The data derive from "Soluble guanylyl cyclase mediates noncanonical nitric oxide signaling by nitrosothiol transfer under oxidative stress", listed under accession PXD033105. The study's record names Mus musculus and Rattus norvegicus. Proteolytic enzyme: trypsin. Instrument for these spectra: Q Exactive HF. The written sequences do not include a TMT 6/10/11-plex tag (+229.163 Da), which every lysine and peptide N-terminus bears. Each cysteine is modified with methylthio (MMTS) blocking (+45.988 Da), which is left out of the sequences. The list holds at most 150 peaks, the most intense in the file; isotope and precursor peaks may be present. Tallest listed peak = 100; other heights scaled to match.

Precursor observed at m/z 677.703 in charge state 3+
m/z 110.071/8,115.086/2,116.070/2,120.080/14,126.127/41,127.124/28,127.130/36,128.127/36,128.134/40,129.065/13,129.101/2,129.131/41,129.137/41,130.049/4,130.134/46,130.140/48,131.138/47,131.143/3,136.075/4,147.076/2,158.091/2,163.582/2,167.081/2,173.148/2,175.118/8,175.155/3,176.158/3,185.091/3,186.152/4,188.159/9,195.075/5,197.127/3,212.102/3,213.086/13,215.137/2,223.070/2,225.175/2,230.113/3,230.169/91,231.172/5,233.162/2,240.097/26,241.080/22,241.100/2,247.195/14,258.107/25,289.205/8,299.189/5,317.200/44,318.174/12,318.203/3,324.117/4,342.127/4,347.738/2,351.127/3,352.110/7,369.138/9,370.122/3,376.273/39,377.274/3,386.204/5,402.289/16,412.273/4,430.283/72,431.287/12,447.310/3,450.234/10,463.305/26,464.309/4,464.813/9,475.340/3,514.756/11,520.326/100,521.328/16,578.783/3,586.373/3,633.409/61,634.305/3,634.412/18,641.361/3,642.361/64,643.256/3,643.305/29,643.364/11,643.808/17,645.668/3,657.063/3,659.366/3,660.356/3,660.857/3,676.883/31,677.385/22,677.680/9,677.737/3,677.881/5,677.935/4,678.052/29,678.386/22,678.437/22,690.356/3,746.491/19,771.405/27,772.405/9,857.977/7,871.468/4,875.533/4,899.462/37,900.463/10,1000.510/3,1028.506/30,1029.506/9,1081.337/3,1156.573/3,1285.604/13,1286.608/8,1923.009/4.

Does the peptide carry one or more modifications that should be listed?
Modifications to report: none.

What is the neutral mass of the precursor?
Take the m/z, subtract 1.00728, multiply what remains by 3, and you get 2030.087 Da.

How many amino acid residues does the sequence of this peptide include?
Residues: 14.

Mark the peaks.
126.127 = reporter ion | 127.124 = reporter ion | 127.130 = reporter ion | 128.127 = reporter ion | 128.134 = reporter ion | 129.131 = reporter ion | 129.137 = reporter ion | 130.134 = reporter ion | 130.140 = reporter ion | 131.138 = reporter ion | 131.143 = reporter ion | 185.091 = internal PD-CO | 213.086 = internal PD | 230.113 = internal EQ-CO | 230.169 = intact tag | 231.172 = intact tag isotope | 240.097 = internal EQ-H2O | 241.100 = internal EQ-H2O isotope | 258.107 = internal EQ | 289.205 = a1 | 317.200 = b1 | 318.203 = b1 isotope | 324.117 = internal PDE-H2O | 342.127 = internal PDE | 376.273 = y1 | 377.274 = y1 isotope | 402.289 = a2 | 412.273 = b2-H2O | 430.283 = b2 | 431.287 = b2 isotope | 463.305 = y2 | 464.309 = y2 isotope | 520.326 = y3 | 521.328 = y3 isotope | 633.409 = y4 | 634.412 = y4 isotope | 642.361 = b4 | 643.364 = b4 isotope | 746.491 = y5 | 771.405 = b5 | 772.405 = b5 isotope | 871.468 = a6 | 875.533 = y6 | 899.462 = b6 | 900.463 = b6 isotope | 1000.510 = a7 | 1028.506 = b7 | 1029.506 = b7 isotope | 1285.604 = b9 | 1286.608 = b9 isotope

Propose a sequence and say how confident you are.
SLPDEQEQEIIGSK
Reliability: 99%

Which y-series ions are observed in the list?
y1, y2, y3, y4, y5 and y6.

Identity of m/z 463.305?
The ion y2 gives the peak at m/z 463.305; it corresponds to the last 2 residues (SK), charge 1+.